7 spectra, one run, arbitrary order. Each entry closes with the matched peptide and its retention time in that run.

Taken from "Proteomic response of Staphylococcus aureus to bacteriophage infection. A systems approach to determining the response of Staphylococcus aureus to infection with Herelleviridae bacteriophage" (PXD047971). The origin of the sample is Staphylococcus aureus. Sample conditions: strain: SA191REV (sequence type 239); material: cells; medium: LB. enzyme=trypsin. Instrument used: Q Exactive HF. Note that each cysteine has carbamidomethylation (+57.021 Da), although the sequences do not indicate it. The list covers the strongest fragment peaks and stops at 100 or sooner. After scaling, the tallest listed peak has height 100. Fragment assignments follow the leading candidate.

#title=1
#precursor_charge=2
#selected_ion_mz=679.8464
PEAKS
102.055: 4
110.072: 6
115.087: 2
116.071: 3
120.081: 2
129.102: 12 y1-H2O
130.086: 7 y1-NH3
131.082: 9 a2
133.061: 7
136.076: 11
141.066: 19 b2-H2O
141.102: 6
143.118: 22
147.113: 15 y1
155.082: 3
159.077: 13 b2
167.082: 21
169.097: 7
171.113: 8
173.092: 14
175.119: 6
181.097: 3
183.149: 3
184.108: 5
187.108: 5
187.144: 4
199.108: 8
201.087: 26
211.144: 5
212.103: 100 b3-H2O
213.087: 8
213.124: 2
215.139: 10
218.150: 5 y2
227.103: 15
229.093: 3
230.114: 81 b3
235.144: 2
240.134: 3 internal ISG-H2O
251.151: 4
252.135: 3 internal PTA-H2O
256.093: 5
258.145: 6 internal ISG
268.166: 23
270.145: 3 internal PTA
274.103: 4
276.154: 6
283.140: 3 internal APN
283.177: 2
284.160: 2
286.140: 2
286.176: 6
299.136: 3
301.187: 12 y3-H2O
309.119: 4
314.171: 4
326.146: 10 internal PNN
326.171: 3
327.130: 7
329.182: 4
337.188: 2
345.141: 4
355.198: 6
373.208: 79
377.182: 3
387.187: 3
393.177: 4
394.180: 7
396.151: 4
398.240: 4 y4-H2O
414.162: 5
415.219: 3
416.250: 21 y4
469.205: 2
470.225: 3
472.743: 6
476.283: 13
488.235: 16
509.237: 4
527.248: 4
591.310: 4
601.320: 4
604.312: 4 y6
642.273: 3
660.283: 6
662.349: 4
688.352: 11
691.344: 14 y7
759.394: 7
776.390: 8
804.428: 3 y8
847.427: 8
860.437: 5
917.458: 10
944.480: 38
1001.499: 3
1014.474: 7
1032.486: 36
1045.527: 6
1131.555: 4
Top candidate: ASAPNNISGMPTAK
Chance of being right: 90%
Alternatives: -
tR = 51.4 min

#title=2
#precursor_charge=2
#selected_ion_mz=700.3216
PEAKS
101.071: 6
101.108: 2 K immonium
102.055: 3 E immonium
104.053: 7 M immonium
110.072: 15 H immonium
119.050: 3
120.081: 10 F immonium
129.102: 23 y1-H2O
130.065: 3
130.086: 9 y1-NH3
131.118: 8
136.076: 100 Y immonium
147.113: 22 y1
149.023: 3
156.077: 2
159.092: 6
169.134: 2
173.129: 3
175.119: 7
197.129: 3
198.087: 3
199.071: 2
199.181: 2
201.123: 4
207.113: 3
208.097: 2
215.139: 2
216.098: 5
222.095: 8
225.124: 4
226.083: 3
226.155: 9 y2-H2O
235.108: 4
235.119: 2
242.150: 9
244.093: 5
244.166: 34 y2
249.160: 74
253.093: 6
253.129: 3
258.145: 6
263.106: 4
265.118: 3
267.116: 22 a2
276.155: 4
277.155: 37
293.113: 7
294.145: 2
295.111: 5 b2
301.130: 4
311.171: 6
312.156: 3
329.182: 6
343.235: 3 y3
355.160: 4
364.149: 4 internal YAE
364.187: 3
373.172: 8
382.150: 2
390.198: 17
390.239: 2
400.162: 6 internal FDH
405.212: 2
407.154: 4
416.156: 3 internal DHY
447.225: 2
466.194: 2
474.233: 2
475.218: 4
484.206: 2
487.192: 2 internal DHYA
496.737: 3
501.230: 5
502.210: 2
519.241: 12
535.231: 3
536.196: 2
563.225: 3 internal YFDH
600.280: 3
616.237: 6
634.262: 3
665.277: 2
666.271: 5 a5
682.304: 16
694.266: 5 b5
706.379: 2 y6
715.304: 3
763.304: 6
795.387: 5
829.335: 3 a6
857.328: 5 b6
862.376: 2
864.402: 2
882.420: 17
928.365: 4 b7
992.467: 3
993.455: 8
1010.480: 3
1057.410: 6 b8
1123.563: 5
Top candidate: MYFDHYAEVPK
Chance of being right: 99%
Alternatives: -
tR = 75.7 min

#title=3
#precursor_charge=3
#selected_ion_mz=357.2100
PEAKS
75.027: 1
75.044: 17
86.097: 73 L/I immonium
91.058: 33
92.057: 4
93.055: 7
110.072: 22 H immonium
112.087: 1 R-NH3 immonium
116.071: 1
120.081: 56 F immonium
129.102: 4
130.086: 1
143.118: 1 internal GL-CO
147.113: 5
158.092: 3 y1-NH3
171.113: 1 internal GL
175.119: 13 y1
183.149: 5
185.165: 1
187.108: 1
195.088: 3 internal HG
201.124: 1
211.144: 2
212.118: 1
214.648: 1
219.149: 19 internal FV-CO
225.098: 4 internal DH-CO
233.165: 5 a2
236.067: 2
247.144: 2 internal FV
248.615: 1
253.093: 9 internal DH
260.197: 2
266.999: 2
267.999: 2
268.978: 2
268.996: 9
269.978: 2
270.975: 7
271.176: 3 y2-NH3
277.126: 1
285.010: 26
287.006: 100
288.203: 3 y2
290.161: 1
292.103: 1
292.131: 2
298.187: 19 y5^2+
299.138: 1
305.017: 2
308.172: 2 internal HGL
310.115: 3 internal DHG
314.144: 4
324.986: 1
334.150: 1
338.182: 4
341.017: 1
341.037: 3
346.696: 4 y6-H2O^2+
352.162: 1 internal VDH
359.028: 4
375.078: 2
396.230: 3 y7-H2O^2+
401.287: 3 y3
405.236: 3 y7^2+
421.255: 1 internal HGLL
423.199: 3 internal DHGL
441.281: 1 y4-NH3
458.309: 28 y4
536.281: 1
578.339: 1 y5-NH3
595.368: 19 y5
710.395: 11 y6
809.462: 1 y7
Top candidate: IFVDHGLLR
Chance of being right: 99%
Alternatives: -
tR = 65.7 min

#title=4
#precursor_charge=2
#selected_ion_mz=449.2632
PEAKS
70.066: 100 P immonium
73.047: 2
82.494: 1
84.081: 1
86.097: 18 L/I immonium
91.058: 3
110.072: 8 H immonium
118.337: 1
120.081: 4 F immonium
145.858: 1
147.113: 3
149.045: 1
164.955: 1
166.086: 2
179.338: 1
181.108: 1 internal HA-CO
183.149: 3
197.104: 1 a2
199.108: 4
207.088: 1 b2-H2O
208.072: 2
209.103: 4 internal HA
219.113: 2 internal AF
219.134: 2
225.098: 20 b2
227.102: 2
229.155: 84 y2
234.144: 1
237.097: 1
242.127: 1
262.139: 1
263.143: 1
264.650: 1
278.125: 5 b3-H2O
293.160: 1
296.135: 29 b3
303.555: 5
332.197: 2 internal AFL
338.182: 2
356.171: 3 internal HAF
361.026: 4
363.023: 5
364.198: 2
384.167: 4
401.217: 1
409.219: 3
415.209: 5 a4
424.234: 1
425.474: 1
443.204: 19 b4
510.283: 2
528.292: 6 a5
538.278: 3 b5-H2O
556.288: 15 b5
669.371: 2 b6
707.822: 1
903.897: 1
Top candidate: SHAFLLPL
Chance of being right: 95%
Alternatives: -
tR = 98.0 min

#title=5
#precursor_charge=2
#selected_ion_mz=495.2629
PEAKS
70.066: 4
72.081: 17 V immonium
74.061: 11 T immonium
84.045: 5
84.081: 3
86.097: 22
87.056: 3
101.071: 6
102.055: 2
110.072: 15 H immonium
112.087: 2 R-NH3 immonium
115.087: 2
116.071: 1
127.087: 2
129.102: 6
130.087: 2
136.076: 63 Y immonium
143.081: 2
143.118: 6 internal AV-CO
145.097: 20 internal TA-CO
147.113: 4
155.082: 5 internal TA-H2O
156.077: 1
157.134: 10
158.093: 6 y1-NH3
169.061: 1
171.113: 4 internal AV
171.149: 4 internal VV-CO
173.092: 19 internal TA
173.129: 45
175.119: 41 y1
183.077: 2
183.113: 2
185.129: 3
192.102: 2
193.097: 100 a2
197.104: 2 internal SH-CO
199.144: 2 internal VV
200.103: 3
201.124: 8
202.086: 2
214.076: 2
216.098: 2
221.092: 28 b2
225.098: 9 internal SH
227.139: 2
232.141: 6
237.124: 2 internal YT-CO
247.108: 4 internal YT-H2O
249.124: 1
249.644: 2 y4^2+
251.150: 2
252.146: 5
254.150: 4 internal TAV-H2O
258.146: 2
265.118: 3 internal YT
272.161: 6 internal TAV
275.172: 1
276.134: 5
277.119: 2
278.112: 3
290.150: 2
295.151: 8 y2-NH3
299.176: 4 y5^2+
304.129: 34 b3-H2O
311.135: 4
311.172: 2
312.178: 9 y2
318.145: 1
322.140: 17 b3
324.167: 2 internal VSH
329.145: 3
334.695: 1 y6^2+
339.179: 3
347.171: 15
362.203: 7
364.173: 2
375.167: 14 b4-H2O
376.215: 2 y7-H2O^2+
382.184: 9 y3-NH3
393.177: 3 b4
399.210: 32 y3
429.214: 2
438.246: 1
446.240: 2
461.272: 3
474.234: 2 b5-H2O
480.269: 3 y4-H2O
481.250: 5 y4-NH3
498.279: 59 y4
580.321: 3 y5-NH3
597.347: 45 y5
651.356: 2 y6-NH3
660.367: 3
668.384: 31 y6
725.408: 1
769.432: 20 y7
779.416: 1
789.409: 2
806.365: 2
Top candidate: GYTAVVSHR
Chance of being right: 99%
Alternatives: -
tR = 40.4 min

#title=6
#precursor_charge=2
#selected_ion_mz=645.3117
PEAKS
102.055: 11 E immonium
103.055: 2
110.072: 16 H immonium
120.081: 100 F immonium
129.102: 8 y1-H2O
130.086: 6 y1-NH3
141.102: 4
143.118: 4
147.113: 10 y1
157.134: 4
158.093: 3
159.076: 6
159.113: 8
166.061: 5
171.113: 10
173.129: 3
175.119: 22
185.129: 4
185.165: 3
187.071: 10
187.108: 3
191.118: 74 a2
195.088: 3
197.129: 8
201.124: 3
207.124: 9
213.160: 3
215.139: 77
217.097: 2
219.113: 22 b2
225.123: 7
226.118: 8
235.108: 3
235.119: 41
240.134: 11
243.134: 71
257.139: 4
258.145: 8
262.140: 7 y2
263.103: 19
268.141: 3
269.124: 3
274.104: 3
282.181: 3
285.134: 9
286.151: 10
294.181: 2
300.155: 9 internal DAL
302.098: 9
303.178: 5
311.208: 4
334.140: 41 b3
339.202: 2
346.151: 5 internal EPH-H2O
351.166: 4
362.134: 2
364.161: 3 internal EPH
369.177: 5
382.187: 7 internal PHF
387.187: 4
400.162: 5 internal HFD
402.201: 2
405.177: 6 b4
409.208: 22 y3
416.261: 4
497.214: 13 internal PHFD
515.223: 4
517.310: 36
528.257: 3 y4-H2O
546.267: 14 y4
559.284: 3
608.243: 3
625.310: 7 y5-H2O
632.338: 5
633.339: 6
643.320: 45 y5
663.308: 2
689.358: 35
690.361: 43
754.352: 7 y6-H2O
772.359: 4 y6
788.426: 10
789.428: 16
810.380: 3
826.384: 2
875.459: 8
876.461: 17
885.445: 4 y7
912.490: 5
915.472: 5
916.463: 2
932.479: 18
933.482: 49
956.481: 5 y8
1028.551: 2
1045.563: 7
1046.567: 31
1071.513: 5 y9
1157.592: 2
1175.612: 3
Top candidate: AFDALEPHFDK
Chance of being right: 99%
Alternatives: -
tR = 68.7 min

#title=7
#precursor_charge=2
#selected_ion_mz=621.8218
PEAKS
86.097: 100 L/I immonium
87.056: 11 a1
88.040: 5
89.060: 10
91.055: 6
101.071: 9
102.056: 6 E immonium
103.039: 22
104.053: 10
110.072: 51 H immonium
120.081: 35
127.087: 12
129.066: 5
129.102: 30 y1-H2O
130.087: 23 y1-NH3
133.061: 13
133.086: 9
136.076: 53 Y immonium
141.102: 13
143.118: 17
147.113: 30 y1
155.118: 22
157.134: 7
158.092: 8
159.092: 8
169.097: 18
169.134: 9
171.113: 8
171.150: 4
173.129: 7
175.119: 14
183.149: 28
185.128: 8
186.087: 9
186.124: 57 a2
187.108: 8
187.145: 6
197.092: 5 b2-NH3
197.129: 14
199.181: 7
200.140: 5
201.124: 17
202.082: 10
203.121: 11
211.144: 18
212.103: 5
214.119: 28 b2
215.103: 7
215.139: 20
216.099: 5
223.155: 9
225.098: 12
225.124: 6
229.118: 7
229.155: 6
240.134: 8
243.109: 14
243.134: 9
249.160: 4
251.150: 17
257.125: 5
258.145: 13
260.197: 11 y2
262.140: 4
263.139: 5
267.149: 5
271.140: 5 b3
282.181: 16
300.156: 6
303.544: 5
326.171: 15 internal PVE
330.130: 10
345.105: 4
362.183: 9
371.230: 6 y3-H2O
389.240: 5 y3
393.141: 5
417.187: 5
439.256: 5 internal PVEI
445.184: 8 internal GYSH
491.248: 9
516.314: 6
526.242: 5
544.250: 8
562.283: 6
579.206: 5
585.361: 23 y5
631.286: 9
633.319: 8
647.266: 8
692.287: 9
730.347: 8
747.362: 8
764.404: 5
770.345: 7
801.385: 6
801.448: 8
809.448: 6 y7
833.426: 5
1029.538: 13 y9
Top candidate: NVGYSHPVEIK
Chance of being right: 90%
Alternatives: -
tR = 84.3 min